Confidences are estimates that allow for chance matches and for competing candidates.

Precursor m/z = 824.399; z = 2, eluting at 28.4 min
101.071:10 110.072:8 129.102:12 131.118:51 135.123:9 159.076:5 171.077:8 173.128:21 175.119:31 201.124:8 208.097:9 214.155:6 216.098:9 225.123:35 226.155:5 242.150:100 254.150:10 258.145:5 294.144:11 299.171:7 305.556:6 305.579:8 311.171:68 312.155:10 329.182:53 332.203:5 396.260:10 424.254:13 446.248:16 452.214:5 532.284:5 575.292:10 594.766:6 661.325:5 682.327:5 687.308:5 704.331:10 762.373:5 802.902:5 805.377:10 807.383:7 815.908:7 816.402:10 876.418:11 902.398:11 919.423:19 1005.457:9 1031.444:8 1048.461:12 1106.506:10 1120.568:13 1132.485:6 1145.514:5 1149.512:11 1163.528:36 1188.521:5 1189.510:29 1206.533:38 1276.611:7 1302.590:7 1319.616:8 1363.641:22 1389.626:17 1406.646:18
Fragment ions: 175.119 y1 +R, 332.203 y2 +R[+0.9840], 446.248 y3 +N, 575.292 y4 +E, 704.331 y5 +E, 805.377 y6 +T, 919.423 y7 +N, 1048.461 y8 +E, 1149.512 y9 +T, 1206.533 y10 +G, 1319.616 y11 +I, 1406.646 y12 +S, 242.150 b2 +LQ, 329.182 b3 +S, 687.308 y5-NH3, 902.398 y7-NH3, 1031.444 y8-NH3, 1132.485 y9-NH3, 1188.521 y10-H2O, 1189.510 y10-NH3, 594.766 y10-H2O^2, 1302.590 y11-NH3, 1389.626 y12-NH3, 225.123 b2-NH3, 311.171 b3-H2O, 312.155 b3-NH3, 424.254 b4-H2O, 214.155 a2, 159.076 internal GT, 173.128 internal SI-CO, 201.124 internal SI, 216.098 internal QS, 258.145 internal SIG, 101.071 Imm-Q
Match: LQSIGTENTEENR[+0.9840]R (0.70); LQSIGTENTEENRR[+0.9840] (0.15)
Observed mass: 1646.783 Da

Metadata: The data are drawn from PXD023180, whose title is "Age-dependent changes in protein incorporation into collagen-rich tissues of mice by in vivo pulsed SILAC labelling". Organism of origin: Mus musculus. Sample conditions: treatment: pulsed SILAC heavy lysine diet. Protein cleavage by trypsin. Ions fragmented via HCD.